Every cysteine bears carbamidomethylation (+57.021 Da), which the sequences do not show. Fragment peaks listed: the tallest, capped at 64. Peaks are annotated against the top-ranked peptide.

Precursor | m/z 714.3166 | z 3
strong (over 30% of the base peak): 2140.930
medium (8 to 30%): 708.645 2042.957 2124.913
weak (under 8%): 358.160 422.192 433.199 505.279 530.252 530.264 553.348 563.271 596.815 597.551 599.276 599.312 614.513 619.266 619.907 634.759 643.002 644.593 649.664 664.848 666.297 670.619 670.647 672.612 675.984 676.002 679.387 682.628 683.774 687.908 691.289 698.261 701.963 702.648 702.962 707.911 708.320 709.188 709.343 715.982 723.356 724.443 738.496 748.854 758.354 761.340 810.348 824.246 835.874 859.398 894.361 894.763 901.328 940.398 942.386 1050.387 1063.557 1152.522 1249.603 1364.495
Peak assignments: 433.199 y3; 530.252 y4; 599.276 y5-H3PO4; 666.297 b11 2+; 679.387 b6-H3PO4; 942.386 y15 2+
Rank 1: EKS[Phospho]PVREPVDNLS[Phospho]PEER
ID confidence: strong, 90%
Modified residues: phosphorylation on S3 and phosphorylation on S13
Monoisotopic mass: 2139.9239 Da
Matched intensity: 5%
Bonds covered: 4 of 16
From protein: Probable RNA-binding protein 23 (RBM23, Q86U06)
Location: 147-163
Species: Homo sapiens
Neutral mass: 2139.928 Da

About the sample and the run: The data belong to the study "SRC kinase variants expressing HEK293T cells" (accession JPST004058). Sample species: Homo sapiens. The sample: strain: HEK293T; material: cell lysate; extract: TiO2 phosphopeptide enrichment. Peptides were produced with trypsin as the protease.